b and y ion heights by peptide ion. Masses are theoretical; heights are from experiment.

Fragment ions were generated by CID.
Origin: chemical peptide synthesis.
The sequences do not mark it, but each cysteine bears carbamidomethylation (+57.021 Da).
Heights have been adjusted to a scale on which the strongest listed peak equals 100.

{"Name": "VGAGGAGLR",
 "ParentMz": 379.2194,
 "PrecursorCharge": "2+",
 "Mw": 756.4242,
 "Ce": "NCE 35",
 "masses": [157.097,175.119,228.134,285.156,288.203,301.174,329.685,342.177,345.224,413.214,416.262,473.283,530.305,583.320,601.342,658.363],
 "heights": [61,7,35,19,4,48,13,9,39,17,20,59,97,5,100,82],
 "ann": ["b2","y1","b3","b4","y2","y7++","y8++","b5","y3","b6","y4","y5","y6","b8","y7","y8"]}

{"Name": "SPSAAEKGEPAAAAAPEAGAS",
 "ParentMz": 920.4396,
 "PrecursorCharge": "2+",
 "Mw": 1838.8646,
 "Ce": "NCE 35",
 "masses": [513.249,531.241,543.241,584.286,602.278,619.804,655.323,671.336,673.315,728.357,744.352,768.370,803.889,815.389,832.400,857.400,867.918,983.479,1025.490,1096.527,1167.564,1169.543,1238.601,1297.638,1309.638,1426.681,1535.734],
 "heights": [6,57,3,3,21,3,5,3,7,2,9,6,12,5,14,47,46,36,9,20,20,5,34,3,100,2,2],
 "ann": ["b11++","y6","b6","b13++","y7","b14++","b15++","b7","y8","b8","y9","b17++","b18++","y10","b19++","b9","b20++","y12","b11","b12","b13","y14","b14","y15","b15","y16","b17"]}

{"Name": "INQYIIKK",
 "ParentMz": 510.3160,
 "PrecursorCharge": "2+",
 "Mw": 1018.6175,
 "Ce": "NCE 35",
 "masses": [147.113,228.134,275.208,356.193,388.292,396.753,437.263,453.774,501.376,519.256,632.340,664.439,745.424,792.498,873.519,906.541],
 "heights": [3,20,11,12,25,4,2,100,41,10,16,44,10,56,4,21],
 "ann": ["y1","b2","y2","b3","y3","y6++","b7++","y7++","y4","b4","b5","y5","b6","y6","b7","y7"]}

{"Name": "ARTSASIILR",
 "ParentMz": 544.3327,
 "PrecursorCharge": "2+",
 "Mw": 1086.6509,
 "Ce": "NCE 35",
 "masses": [175.119,228.146,244.135,287.651,288.203,301.205,329.193,336.724,344.193,380.240,401.287,416.225,430.764,457.277,487.262,508.814,514.371,574.294,601.403,672.440,687.378,759.472,800.462,860.520,913.547],
 "heights": [55,19,4,3,12,3,6,2,10,2,20,13,3,11,8,9,32,11,34,30,58,51,72,100,92],
 "ann": ["y1","b2","b5++","b6++","y2","y5++","b3","y6++","b7++","y7++","y3","b4","y8++","b9++","b5","y9++","y4","b6","y5","y6","b7","y7","b8","y8","b9"]}

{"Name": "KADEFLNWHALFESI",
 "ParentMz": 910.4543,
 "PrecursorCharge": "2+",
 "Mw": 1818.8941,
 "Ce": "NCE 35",
 "masses": [315.166,348.177,444.209,495.245,571.275,591.277,606.793,608.329,663.336,679.366,704.361,736.870,753.375,801.391,810.888,816.425,818.404,844.907,846.407,1002.504,1004.484,1116.547,1141.542,1212.580,1229.631,1325.664,1376.700,1472.732,1505.742,1620.769,1691.806],
 "heights": [3,2,3,5,9,5,26,7,30,3,13,50,1,100,1,19,11,61,14,10,16,14,25,21,6,28,5,6,5,2,2],
 "ann": ["b3","y3","b4","y4","b9++","b5","b10++","y5","b11++","y6","b6","b12++","y12++","b13++","y13++","y7","b7","b14++","y14++","y8","b8","y9","b9","b10","y10","b11","y11","b12","y12","y13","y14"]}

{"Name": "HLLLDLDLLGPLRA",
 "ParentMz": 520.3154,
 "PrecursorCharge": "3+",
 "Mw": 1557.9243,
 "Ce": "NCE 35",
 "masses": [228.650,246.156,257.161,313.703,353.218,359.240,370.245,410.732,427.758,456.293,467.274,477.318,484.300,513.314,552.327,592.345,626.398,654.898,657.395,705.429,735.446,820.456,933.540,1103.646],
 "heights": [8,2,2,11,2,1,3,5,3,51,44,3,2,100,60,4,20,4,5,2,4,33,51,2],
 "ann": ["y4++","y2","y5++","y6++","b6++","y3","y7++","b7++","y8++","y4","b8++","b4","y9++","y5","b10++","b5","y6","y12++","b12++","b6","b13++","b7","b8","b10"]}

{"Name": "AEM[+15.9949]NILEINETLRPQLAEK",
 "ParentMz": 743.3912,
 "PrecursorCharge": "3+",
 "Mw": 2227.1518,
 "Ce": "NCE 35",
 "masses": [462.165,575.249,592.835,649.857,685.388,688.333,706.399,770.920,772.393,817.376,827.462,884.004,884.949,941.026,1014.543],
 "heights": [2,11,1,8,2,2,13,24,4,1,100,10,2,21,17],
 "ann": ["b4","b5","y10++","y11++","y6","b6","y12++","y13++","b13++","b7","y14++","y15++","b15++","y16++","y17++"]}